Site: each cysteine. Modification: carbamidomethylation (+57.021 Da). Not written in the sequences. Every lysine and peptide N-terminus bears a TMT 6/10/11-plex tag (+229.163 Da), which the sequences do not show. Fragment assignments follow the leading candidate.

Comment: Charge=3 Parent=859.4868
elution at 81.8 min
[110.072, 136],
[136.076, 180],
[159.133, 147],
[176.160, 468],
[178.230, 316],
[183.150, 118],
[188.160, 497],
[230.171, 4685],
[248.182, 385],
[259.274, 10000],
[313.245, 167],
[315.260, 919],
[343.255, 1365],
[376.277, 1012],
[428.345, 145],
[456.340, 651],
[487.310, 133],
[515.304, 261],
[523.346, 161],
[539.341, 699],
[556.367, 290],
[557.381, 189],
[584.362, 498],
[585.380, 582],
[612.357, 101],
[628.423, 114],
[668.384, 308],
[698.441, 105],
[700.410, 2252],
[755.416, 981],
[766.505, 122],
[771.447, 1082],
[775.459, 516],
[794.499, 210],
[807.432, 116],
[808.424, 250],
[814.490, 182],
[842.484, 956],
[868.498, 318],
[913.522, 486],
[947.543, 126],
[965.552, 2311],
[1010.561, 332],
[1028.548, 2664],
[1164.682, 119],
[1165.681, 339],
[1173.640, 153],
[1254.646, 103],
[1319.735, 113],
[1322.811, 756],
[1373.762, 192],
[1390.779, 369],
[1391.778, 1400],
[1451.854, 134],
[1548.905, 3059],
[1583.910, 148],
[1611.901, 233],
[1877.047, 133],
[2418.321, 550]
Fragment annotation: whole tag (230.171), y9 (1548.905), b8 (1028.548), y6 (965.552), b4 (700.410), b1 (343.255), b5 (771.447), y1 (376.277), y4 (755.416), b6 (842.484), a1 (315.260), y7 (1322.811), y2 (539.341), b2 (456.340), b3 (585.380), PEK internal (584.362), b7 (913.522), b15-H2O++ (1010.561), y5 (868.498), y3 (668.384), b11 (1611.901), PEKPI internal (794.499), a6 (814.490), Y immonium (136.076), a11 (1583.910), a2 (428.345), y8 (1451.854), y13 (1877.047), EK internal (487.310), y6-H2O (947.543), b10 (1254.646)
Rank 1: LLEDAAADPEKPISEYK
ID confidence: 99%
Monoisotopic mass: 2575.4354 Da
Precursor mass error: +1.2 ppm
Matched intensity: 61%
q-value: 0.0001
Protein's organism: Bacillus subtilis
Neutral mass: 2575.439 Da
Residues the ladder does not order: none

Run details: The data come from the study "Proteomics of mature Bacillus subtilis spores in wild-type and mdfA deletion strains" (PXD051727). The material is from Bacillus subtilis PY79. Conditions of this sample: strain: PY79; material: mature spores; extract: high pH reversed-phase peptide fraction; fraction: 3. The sample was digested using trypsin. The spectra were recorded on Orbitrap Fusion.